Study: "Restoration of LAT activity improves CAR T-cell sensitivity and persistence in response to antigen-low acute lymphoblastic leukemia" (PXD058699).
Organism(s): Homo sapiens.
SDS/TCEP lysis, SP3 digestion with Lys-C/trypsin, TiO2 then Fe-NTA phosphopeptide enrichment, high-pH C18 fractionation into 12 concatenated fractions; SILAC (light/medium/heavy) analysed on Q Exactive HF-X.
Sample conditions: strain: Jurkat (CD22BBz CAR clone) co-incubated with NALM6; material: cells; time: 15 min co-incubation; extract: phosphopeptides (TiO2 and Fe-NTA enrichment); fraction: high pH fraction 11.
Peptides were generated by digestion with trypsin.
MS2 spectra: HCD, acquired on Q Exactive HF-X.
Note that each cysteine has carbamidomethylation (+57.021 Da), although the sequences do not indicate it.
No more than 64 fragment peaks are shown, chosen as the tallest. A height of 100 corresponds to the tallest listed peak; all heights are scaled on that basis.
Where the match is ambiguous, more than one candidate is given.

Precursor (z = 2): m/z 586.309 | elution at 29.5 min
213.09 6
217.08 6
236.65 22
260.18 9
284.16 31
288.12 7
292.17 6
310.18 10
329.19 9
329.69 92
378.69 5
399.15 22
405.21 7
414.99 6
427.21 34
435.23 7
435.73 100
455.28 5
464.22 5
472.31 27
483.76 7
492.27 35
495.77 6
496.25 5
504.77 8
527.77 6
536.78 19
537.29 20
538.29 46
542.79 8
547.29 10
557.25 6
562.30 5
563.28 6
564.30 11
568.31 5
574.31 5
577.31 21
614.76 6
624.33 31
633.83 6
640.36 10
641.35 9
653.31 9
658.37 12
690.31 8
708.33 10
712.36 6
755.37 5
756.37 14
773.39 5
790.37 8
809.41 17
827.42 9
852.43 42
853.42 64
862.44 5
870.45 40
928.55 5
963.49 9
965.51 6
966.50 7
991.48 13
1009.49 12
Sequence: STLPDADR(+6.02)ER(+6.02) (almost certain, 99%)
Chemical formula: C34[13C]12H78N16O19
Calculated monoisotopic mass: 1170.6032 Da
Matched intensity: 64%
Cleavages seen: 8 of 9
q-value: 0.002
Source protein: Alpha-actinin-4 (ACTN4, O43707)
Position in protein: 575-584
Taxon: Homo sapiens
Neutral mass: 1170.603 Da
Stretches of unproven order: A6-D7
Fragment matches:
  213.09 internal PD
  284.16 b3-H2O
  292.17 y2-H2O
  310.18 y2
  329.69 y5 2+
  378.69 y6-NH3 2+
  399.15 internal PDAD
  427.21 y7-NH3 2+
  435.73 y7 2+
  455.28 y3-NH3
  464.22 internal DADR(+6.02)
  472.31 y3
  483.76 y8-NH3 2+
  492.27 y8 2+
  542.79 y9 2+
  577.31 parent-H2O 2+
  640.36 y5-H2O
  641.35 y5-NH3
  658.37 y5
  690.31 internal PDADR(+6.02)E
  756.37 y6-NH3
  773.39 y6
  852.43 y7-H2O
  853.42 y7-NH3
  862.44 b8
  870.45 y7
  963.49 a9
  966.50 y8-NH3
  991.48 b9